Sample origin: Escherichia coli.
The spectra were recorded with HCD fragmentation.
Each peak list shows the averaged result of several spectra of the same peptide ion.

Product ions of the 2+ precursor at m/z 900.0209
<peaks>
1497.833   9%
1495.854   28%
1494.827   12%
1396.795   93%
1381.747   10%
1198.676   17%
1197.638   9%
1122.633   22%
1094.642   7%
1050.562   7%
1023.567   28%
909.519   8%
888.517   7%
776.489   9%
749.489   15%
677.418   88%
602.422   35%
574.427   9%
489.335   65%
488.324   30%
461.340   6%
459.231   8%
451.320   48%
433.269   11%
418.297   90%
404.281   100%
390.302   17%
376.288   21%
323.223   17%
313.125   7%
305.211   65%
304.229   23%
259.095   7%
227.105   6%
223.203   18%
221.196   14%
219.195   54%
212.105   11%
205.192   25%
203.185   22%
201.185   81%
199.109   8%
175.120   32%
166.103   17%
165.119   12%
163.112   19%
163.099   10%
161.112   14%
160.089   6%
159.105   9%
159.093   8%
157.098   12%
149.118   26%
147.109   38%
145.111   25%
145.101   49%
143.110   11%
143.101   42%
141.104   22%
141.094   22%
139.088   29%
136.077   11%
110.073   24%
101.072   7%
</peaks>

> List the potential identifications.
* (itraq8)-IALFC(cam)NVPEK(itraq8) | 99%

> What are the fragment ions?
305.211 is intact tag | 390.302 is a1 | 418.297 is b1 | 451.320 is y1 | 461.340 is a2 | 489.335 is b2 | 574.427 is a3 | 602.422 is b3 | 677.418 is y3 | 749.489 is b4 | 776.489 is y4 | 909.519 is b5 | 1023.567 is b6 | 1050.562 is y6 | 1094.642 is a7 | 1122.633 is b7 | 1197.638 is y7 | 1381.747 is y9